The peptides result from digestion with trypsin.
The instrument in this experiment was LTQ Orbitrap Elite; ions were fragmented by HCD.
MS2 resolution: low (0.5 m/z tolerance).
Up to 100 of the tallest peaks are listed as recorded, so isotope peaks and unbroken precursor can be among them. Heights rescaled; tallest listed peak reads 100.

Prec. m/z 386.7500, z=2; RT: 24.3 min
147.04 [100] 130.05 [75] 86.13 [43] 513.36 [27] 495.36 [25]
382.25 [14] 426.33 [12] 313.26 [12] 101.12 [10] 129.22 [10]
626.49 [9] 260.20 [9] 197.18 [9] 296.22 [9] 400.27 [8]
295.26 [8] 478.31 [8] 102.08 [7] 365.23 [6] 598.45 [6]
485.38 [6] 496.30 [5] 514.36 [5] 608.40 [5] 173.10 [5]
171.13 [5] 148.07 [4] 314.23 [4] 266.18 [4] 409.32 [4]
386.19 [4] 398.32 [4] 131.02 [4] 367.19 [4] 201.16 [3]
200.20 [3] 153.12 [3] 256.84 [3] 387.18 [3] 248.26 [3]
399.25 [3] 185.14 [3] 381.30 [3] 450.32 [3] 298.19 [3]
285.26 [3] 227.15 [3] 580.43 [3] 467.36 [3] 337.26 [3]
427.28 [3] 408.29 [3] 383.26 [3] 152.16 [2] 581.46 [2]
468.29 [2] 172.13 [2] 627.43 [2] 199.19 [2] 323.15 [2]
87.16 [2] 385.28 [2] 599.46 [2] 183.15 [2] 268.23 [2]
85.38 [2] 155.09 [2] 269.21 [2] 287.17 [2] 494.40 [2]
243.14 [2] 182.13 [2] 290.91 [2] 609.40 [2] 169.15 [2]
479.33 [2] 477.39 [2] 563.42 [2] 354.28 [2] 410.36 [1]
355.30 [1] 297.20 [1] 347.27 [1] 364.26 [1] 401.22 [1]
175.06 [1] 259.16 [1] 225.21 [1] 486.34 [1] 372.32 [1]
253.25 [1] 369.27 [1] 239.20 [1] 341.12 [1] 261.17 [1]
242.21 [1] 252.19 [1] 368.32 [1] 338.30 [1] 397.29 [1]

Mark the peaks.
  86.13 L/I immonium
  101.12 a1
  130.05 y1-17
  147.04 y1
  183.15 b2-17
  200.20 b2
  260.20 y2
  285.26 a3
  295.26 b3-18
  296.22 b3-17
  313.26 b3
  408.29 b4-18
  409.32 b4-17
  410.36 b4-17 M+1
  426.33 b4
  427.28 b4 M+1
  495.36 b5-18
  513.36 b5
  514.36 b5 M+1
  608.40 b6-18
  626.49 b6

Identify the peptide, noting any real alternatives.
{"KALLSIQ": 0.98}

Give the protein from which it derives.
Endoglucanase F (celCCF, P37698, Ruminiclostridium cellulolyticum), residues 716 to 722.